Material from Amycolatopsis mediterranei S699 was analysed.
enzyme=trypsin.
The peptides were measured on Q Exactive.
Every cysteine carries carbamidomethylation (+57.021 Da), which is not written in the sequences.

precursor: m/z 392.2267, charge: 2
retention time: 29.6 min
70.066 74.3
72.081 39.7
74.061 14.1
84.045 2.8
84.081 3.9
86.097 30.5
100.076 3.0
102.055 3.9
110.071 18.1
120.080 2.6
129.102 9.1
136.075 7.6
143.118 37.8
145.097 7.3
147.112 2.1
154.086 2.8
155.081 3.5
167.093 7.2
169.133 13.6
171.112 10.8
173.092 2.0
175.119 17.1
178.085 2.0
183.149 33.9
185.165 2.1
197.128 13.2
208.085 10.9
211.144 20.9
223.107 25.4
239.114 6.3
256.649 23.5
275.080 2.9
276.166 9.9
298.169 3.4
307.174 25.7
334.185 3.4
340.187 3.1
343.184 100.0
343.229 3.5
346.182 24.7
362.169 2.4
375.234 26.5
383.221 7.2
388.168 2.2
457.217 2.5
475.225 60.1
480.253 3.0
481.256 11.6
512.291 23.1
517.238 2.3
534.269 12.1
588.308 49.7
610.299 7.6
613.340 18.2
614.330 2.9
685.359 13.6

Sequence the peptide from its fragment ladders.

Charge 2+ and m/z 392.2267 put the neutral mass of the precursor at 782.439 Da.

y series | from C-terminus | start H2O + H+ (19.018):
y1 175.119: +156.101 = R
y2 276.166: +101.047 = T
y3 375.234: +99.068 = V
y4 512.291: +137.057 = H
y5 613.340: +101.049 = T
MH+ exceeds the last y ion by 170.11, corresponding to perhaps A + V, or G + L/I (order unknown)

Putting the steps together: {170.11}THVTR. This is not a full sequence.

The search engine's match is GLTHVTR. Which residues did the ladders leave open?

GL accounts for the 170.11 gap (calc. 170.106).
Peptide mass: 782.440 Da (calculated).

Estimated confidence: 0.99
Interpreted peaks: Imm-V at 72.081; a2 at 143.118; Imm-L/I at 86.097; y3 at 375.234; y5^2 at 307.174; y4^2 at 256.649; y4 at 512.291; y5 at 613.340; Imm-H at 110.071; y1 at 175.119; Imm-T at 74.061; b2 at 171.112; y2 at 276.166; parent-H2O^2 at 383.221; y5-H2O^2 at 298.169
Likely also present: VPLEGGGR (2+), giving b2 at 197.128; y4 at 346.182; y5 at 475.225; y6 at 588.308; y7 at 685.359